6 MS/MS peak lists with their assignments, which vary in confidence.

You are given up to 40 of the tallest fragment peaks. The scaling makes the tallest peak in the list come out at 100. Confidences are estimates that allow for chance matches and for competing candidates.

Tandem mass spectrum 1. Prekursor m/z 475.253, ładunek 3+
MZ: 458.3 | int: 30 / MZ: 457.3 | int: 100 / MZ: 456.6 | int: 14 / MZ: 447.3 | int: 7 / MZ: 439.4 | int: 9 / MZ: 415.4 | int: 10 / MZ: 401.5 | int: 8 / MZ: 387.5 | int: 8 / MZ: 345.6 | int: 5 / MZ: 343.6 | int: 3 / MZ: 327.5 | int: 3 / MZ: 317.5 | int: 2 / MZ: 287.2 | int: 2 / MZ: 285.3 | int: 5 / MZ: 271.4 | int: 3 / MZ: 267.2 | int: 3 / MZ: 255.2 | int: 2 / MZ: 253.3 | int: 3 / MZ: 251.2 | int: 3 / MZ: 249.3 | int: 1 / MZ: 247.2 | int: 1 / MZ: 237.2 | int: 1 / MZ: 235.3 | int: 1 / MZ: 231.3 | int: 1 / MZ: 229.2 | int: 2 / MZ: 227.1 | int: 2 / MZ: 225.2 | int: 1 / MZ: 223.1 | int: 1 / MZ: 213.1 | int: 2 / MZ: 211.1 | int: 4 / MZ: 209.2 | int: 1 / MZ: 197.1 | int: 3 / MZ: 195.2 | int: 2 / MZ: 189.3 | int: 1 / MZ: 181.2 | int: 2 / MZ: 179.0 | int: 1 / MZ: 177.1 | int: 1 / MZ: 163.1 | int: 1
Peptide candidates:
1) RPEQKFQPEHK (35%)
Fragment assignments:
MZ: 458.3 | int: 30 | assignment: ? / MZ: 457.3 | int: 100 | assignment: y7++ / MZ: 456.6 | int: 14 | assignment: ? / MZ: 447.3 | int: 7 | assignment: ? / MZ: 439.4 | int: 9 | assignment: ? / MZ: 415.4 | int: 10 | assignment: ? / MZ: 401.5 | int: 8 | assignment: ? / MZ: 387.5 | int: 8 | assignment: ? / MZ: 345.6 | int: 5 | assignment: ? / MZ: 343.6 | int: 3 | assignment: ? / MZ: 327.5 | int: 3 | assignment: ? / MZ: 317.5 | int: 2 | assignment: ? / MZ: 287.2 | int: 2 | assignment: ? / MZ: 285.3 | int: 5 | assignment: ? / MZ: 271.4 | int: 3 | assignment: ? / MZ: 267.2 | int: 3 | assignment: y2-NH3 / MZ: 255.2 | int: 2 | assignment: ? / MZ: 253.3 | int: 3 | assignment: ? / MZ: 251.2 | int: 3 | assignment: ? / MZ: 249.3 | int: 1 | assignment: ? / MZ: 247.2 | int: 1 | assignment: ? / MZ: 237.2 | int: 1 | assignment: ? / MZ: 235.3 | int: 1 | assignment: ? / MZ: 231.3 | int: 1 | assignment: ? / MZ: 229.2 | int: 2 | assignment: ? / MZ: 227.1 | int: 2 | assignment: ? / MZ: 225.2 | int: 1 | assignment: ? / MZ: 223.1 | int: 1 | assignment: ? / MZ: 213.1 | int: 2 | assignment: ? / MZ: 211.1 | int: 4 | assignment: ? / MZ: 209.2 | int: 1 | assignment: ? / MZ: 197.1 | int: 3 | assignment: ? / MZ: 195.2 | int: 2 | assignment: ? / MZ: 189.3 | int: 1 | assignment: ? / MZ: 181.2 | int: 2 | assignment: ? / MZ: 179.0 | int: 1 | assignment: ? / MZ: 177.1 | int: 1 | assignment: ? / MZ: 163.1 | int: 1 | assignment: ?

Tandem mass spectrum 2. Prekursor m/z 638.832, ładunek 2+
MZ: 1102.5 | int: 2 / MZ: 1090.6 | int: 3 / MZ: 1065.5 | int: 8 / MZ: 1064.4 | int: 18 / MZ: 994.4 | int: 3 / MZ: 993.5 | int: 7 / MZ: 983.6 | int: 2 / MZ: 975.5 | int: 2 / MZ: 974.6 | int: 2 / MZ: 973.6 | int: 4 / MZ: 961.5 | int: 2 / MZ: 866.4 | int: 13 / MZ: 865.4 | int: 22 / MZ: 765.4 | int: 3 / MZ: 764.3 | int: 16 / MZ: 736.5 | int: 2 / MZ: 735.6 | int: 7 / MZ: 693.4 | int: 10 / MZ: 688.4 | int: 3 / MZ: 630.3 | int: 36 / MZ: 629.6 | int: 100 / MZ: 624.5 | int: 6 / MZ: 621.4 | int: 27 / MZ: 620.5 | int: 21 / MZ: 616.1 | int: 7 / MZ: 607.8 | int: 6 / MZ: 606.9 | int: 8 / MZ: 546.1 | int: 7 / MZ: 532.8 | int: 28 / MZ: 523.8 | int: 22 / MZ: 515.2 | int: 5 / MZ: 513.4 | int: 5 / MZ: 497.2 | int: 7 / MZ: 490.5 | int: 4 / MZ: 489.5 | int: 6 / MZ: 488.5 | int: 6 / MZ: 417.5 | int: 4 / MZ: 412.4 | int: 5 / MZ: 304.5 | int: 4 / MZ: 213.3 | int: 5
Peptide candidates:
1) LVAQTAM(+15.99)ELER (99%)
Fragment assignments:
MZ: 1102.5 | int: 2 | assignment: b10 / MZ: 1090.6 | int: 3 | assignment: ? / MZ: 1065.5 | int: 8 | assignment: y9 13C / MZ: 1064.4 | int: 18 | assignment: y9 / MZ: 994.4 | int: 3 | assignment: y8 13C / MZ: 993.5 | int: 7 | assignment: y8 / MZ: 983.6 | int: 2 | assignment: ? / MZ: 975.5 | int: 2 | assignment: ? / MZ: 974.6 | int: 2 | assignment: b9 13C / MZ: 973.6 | int: 4 | assignment: b9 / MZ: 961.5 | int: 2 | assignment: ? / MZ: 866.4 | int: 13 | assignment: y7 13C / MZ: 865.4 | int: 22 | assignment: y7 / MZ: 765.4 | int: 3 | assignment: y6 13C / MZ: 764.3 | int: 16 | assignment: y6 / MZ: 736.5 | int: 2 | assignment: ? / MZ: 735.6 | int: 7 | assignment: ? / MZ: 693.4 | int: 10 | assignment: y5 / MZ: 688.4 | int: 3 | assignment: ? / MZ: 630.3 | int: 36 | assignment: ? / MZ: 629.6 | int: 100 | assignment: precursor-H2O++ / MZ: 624.5 | int: 6 | assignment: ? / MZ: 621.4 | int: 27 | assignment: ? / MZ: 620.5 | int: 21 | assignment: ? / MZ: 616.1 | int: 7 | assignment: ? / MZ: 607.8 | int: 6 | assignment: ? / MZ: 606.9 | int: 8 | assignment: ? / MZ: 546.1 | int: 7 | assignment: ? / MZ: 532.8 | int: 28 | assignment: y9++ / MZ: 523.8 | int: 22 | assignment: y9-H2O++ / MZ: 515.2 | int: 5 | assignment: ? / MZ: 513.4 | int: 5 | assignment: b5 / MZ: 497.2 | int: 7 | assignment: y8++ / MZ: 490.5 | int: 4 | assignment: ? / MZ: 489.5 | int: 6 | assignment: ? / MZ: 488.5 | int: 6 | assignment: ? / MZ: 417.5 | int: 4 | assignment: ? / MZ: 412.4 | int: 5 | assignment: b4 / MZ: 304.5 | int: 4 | assignment: ? / MZ: 213.3 | int: 5 | assignment: b2

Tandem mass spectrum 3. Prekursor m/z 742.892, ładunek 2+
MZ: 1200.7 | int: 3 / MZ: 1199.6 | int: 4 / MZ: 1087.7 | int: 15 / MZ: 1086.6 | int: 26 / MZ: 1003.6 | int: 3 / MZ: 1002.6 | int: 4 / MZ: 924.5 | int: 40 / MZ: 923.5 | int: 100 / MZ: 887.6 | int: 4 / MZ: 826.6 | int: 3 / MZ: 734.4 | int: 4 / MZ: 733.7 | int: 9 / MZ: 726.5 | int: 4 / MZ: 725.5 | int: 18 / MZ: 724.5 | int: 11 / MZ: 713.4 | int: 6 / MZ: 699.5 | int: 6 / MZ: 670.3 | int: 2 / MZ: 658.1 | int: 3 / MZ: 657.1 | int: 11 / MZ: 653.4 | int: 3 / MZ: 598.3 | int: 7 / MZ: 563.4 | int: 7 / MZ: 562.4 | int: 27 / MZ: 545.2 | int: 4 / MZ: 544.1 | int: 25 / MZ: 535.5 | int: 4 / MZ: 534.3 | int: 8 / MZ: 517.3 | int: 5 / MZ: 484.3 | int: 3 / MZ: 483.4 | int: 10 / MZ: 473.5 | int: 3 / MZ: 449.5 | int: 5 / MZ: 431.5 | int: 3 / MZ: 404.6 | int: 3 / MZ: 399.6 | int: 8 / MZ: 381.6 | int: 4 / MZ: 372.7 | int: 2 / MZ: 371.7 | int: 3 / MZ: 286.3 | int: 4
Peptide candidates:
1) TALLYPLDDPNPR (99%)
Fragment assignments:
MZ: 1200.7 | int: 3 | assignment: y10 13C / MZ: 1199.6 | int: 4 | assignment: y10 / MZ: 1087.7 | int: 15 | assignment: y9 13C / MZ: 1086.6 | int: 26 | assignment: y9 / MZ: 1003.6 | int: 3 | assignment: b9 13C / MZ: 1002.6 | int: 4 | assignment: b9 / MZ: 924.5 | int: 40 | assignment: y8 13C / MZ: 923.5 | int: 100 | assignment: y8 / MZ: 887.6 | int: 4 | assignment: b8 / MZ: 826.6 | int: 3 | assignment: y7 / MZ: 734.4 | int: 4 | assignment: ? / MZ: 733.7 | int: 9 | assignment: precursor-H2O++ / MZ: 726.5 | int: 4 | assignment: ? / MZ: 725.5 | int: 18 | assignment: ? / MZ: 724.5 | int: 11 | assignment: ? / MZ: 713.4 | int: 6 | assignment: y6 / MZ: 699.5 | int: 6 | assignment: ? / MZ: 670.3 | int: 2 | assignment: ? / MZ: 658.1 | int: 3 | assignment: ? / MZ: 657.1 | int: 11 | assignment: y11++ / MZ: 653.4 | int: 3 | assignment: ? / MZ: 598.3 | int: 7 | assignment: y5 / MZ: 563.4 | int: 7 | assignment: b5 13C / MZ: 562.4 | int: 27 | assignment: b5 / MZ: 545.2 | int: 4 | assignment: ? / MZ: 544.1 | int: 25 | assignment: y9++ / MZ: 535.5 | int: 4 | assignment: ? / MZ: 534.3 | int: 8 | assignment: a5 / MZ: 517.3 | int: 5 | assignment: ? / MZ: 484.3 | int: 3 | assignment: y4 13C / MZ: 483.4 | int: 10 | assignment: y4 / MZ: 473.5 | int: 3 | assignment: ? / MZ: 449.5 | int: 5 | assignment: ? / MZ: 431.5 | int: 3 | assignment: ? / MZ: 404.6 | int: 3 | assignment: ? / MZ: 399.6 | int: 8 | assignment: ? / MZ: 381.6 | int: 4 | assignment: ? / MZ: 372.7 | int: 2 | assignment: ? / MZ: 371.7 | int: 3 | assignment: ? / MZ: 286.3 | int: 4 | assignment: b3

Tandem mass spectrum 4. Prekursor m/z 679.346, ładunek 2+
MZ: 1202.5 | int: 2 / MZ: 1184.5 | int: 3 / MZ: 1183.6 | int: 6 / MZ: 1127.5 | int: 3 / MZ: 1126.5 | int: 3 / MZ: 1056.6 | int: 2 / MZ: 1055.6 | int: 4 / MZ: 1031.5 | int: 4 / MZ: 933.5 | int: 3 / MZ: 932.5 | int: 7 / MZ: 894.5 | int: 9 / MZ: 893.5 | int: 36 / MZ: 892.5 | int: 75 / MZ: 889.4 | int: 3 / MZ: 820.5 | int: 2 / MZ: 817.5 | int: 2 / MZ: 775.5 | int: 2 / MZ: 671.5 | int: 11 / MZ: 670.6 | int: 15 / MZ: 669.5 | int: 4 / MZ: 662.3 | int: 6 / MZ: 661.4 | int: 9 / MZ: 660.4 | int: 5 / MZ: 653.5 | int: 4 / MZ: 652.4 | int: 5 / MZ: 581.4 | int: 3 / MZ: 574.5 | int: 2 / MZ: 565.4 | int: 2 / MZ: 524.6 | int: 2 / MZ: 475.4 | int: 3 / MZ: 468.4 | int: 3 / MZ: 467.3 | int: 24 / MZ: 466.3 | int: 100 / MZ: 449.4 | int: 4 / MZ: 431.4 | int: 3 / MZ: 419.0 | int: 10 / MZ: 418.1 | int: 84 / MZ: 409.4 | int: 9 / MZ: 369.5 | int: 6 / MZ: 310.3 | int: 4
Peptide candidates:
1) (-17.03)-QVVVDRPDYAGR (99%)
Fragment assignments:
MZ: 1202.5 | int: 2 | assignment: ? / MZ: 1184.5 | int: 3 | assignment: b11 13C / MZ: 1183.6 | int: 6 | assignment: b11 / MZ: 1127.5 | int: 3 | assignment: b10 13C / MZ: 1126.5 | int: 3 | assignment: b10 / MZ: 1056.6 | int: 2 | assignment: b9 13C / MZ: 1055.6 | int: 4 | assignment: b9 / MZ: 1031.5 | int: 4 | assignment: y9-NH3 / MZ: 933.5 | int: 3 | assignment: y8-NH3 13C / MZ: 932.5 | int: 7 | assignment: y8-NH3 / MZ: 894.5 | int: 9 | assignment: ? / MZ: 893.5 | int: 36 | assignment: b8 13C / MZ: 892.5 | int: 75 | assignment: b8 / MZ: 889.4 | int: 3 | assignment: ? / MZ: 820.5 | int: 2 | assignment: ? / MZ: 817.5 | int: 2 | assignment: y7-NH3 / MZ: 775.5 | int: 2 | assignment: ? / MZ: 671.5 | int: 11 | assignment: ? / MZ: 670.6 | int: 15 | assignment: precursor-H2O++ / MZ: 669.5 | int: 4 | assignment: ? / MZ: 662.3 | int: 6 | assignment: ? / MZ: 661.4 | int: 9 | assignment: y6-NH3 / MZ: 660.4 | int: 5 | assignment: y6-H2O / MZ: 653.5 | int: 4 | assignment: ? / MZ: 652.4 | int: 5 | assignment: a6 / MZ: 581.4 | int: 3 | assignment: y5 / MZ: 574.5 | int: 2 | assignment: y10++ / MZ: 565.4 | int: 2 | assignment: ? / MZ: 524.6 | int: 2 | assignment: ? / MZ: 475.4 | int: 3 | assignment: y8++ / MZ: 468.4 | int: 3 | assignment: ? / MZ: 467.3 | int: 24 | assignment: y4 13C / MZ: 466.3 | int: 100 | assignment: y4 / MZ: 449.4 | int: 4 | assignment: y4-NH3 / MZ: 431.4 | int: 3 | assignment: ? / MZ: 419.0 | int: 10 | assignment: ? / MZ: 418.1 | int: 84 | assignment: y7++ / MZ: 409.4 | int: 9 | assignment: b4 / MZ: 369.5 | int: 6 | assignment: ? / MZ: 310.3 | int: 4 | assignment: b3

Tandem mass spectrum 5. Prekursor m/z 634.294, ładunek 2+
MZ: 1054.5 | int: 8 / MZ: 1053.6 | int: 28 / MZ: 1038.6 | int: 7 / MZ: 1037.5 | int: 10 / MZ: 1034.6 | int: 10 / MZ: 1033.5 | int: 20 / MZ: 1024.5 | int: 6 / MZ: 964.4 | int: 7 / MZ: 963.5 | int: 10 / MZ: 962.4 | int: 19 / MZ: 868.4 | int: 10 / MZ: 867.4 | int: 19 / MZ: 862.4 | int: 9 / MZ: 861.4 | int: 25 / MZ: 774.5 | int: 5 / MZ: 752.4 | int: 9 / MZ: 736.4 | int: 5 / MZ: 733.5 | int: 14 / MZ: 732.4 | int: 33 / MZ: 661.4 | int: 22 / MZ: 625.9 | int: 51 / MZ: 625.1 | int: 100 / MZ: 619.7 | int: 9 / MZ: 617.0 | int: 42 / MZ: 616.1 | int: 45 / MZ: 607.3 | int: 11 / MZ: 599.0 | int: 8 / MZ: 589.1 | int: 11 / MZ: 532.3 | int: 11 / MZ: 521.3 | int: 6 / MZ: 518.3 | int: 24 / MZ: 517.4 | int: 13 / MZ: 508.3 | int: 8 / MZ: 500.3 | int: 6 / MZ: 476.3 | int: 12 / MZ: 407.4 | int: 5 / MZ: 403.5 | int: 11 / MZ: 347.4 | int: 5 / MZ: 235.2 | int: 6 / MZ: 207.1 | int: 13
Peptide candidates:
1) SFATEAEEVER (99%)
Fragment assignments:
MZ: 1054.5 | int: 8 | assignment: ? / MZ: 1053.6 | int: 28 | assignment: ? / MZ: 1038.6 | int: 7 | assignment: ? / MZ: 1037.5 | int: 10 | assignment: ? / MZ: 1034.6 | int: 10 | assignment: y9 13C / MZ: 1033.5 | int: 20 | assignment: y9 / MZ: 1024.5 | int: 6 | assignment: ? / MZ: 964.4 | int: 7 | assignment: b9 / MZ: 963.5 | int: 10 | assignment: y8 13C / MZ: 962.4 | int: 19 | assignment: y8 / MZ: 868.4 | int: 10 | assignment: ? / MZ: 867.4 | int: 19 | assignment: ? / MZ: 862.4 | int: 9 | assignment: y7 13C / MZ: 861.4 | int: 25 | assignment: y7 / MZ: 774.5 | int: 5 | assignment: ? / MZ: 752.4 | int: 9 | assignment: ? / MZ: 736.4 | int: 5 | assignment: b7 / MZ: 733.5 | int: 14 | assignment: y6 13C / MZ: 732.4 | int: 33 | assignment: y6 / MZ: 661.4 | int: 22 | assignment: y5 / MZ: 625.9 | int: 51 | assignment: ? / MZ: 625.1 | int: 100 | assignment: precursor-H2O++ / MZ: 619.7 | int: 9 | assignment: ? / MZ: 617.0 | int: 42 | assignment: ? / MZ: 616.1 | int: 45 | assignment: ? / MZ: 607.3 | int: 11 | assignment: b6 / MZ: 599.0 | int: 8 | assignment: ? / MZ: 589.1 | int: 11 | assignment: ? / MZ: 532.3 | int: 11 | assignment: y4 / MZ: 521.3 | int: 6 | assignment: ? / MZ: 518.3 | int: 24 | assignment: b5-H2O / MZ: 517.4 | int: 13 | assignment: y9++ / MZ: 508.3 | int: 8 | assignment: y9-H2O++ or a5 / MZ: 500.3 | int: 6 | assignment: ? / MZ: 476.3 | int: 12 | assignment: ? / MZ: 407.4 | int: 5 | assignment: b4 / MZ: 403.5 | int: 11 | assignment: ? / MZ: 347.4 | int: 5 | assignment: ? / MZ: 235.2 | int: 6 | assignment: b2 / MZ: 207.1 | int: 13 | assignment: a2

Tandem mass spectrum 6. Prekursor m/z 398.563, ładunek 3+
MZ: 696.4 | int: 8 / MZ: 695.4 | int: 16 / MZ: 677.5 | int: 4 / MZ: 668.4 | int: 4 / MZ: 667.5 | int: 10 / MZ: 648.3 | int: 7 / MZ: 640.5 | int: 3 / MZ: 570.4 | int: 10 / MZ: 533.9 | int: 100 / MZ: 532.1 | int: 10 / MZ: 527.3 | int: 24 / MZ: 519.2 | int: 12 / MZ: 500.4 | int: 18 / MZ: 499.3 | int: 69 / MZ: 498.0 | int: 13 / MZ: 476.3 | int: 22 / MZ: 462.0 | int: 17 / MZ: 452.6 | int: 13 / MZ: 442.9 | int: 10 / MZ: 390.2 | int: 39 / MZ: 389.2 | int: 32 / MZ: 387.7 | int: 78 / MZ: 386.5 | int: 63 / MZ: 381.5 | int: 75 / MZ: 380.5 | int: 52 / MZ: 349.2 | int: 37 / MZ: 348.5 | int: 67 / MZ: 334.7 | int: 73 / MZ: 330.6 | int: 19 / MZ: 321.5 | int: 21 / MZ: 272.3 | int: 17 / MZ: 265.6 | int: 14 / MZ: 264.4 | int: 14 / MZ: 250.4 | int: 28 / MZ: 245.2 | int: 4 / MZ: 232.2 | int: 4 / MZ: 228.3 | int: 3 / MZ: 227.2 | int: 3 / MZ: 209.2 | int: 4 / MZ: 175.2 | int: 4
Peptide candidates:
1) LRQEPALNPR (99%)
Fragment assignments:
MZ: 696.4 | int: 8 | assignment: b6 13C / MZ: 695.4 | int: 16 | assignment: b6 / MZ: 677.5 | int: 4 | assignment: b6-H2O / MZ: 668.4 | int: 4 | assignment: y6 13C / MZ: 667.5 | int: 10 | assignment: y6 / MZ: 648.3 | int: 7 | assignment: ? / MZ: 640.5 | int: 3 | assignment: ? / MZ: 570.4 | int: 10 | assignment: y5 / MZ: 533.9 | int: 100 | assignment: ? / MZ: 532.1 | int: 10 | assignment: y9-H2O++ / MZ: 527.3 | int: 24 | assignment: b4 / MZ: 519.2 | int: 12 | assignment: ? / MZ: 500.4 | int: 18 | assignment: y4 13C / MZ: 499.3 | int: 69 | assignment: y4 / MZ: 498.0 | int: 13 | assignment: ? / MZ: 476.3 | int: 22 | assignment: ? / MZ: 462.0 | int: 17 | assignment: b8++ / MZ: 452.6 | int: 13 | assignment: ? / MZ: 442.9 | int: 10 | assignment: ? / MZ: 390.2 | int: 39 | assignment: ? / MZ: 389.2 | int: 32 | assignment: ? / MZ: 387.7 | int: 78 | assignment: ? / MZ: 386.5 | int: 63 | assignment: y3 / MZ: 381.5 | int: 75 | assignment: ? / MZ: 380.5 | int: 52 | assignment: ? / MZ: 349.2 | int: 37 | assignment: ? / MZ: 348.5 | int: 67 | assignment: b6++ / MZ: 334.7 | int: 73 | assignment: ? / MZ: 330.6 | int: 19 | assignment: ? / MZ: 321.5 | int: 21 | assignment: ? / MZ: 272.3 | int: 17 | assignment: y2 / MZ: 265.6 | int: 14 | assignment: ? / MZ: 264.4 | int: 14 | assignment: b4++ / MZ: 250.4 | int: 28 | assignment: y4++ / MZ: 245.2 | int: 4 | assignment: ? / MZ: 232.2 | int: 4 | assignment: ? / MZ: 228.3 | int: 3 | assignment: ? / MZ: 227.2 | int: 3 | assignment: ? / MZ: 209.2 | int: 4 | assignment: ? / MZ: 175.2 | int: 4 | assignment: y1

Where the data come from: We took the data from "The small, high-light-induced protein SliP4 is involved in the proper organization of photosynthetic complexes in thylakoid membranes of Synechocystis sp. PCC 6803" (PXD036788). This sample is of Synechocystis sp. PCC 6803 origin. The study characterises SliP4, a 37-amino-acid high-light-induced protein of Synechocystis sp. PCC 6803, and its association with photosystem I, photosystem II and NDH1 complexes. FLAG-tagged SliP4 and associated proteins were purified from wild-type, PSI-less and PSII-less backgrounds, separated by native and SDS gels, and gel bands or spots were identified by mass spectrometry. Digestion: trypsin. Acquired on LTQ Orbitrap Velos. Fragment tolerance: 0.5 m/z.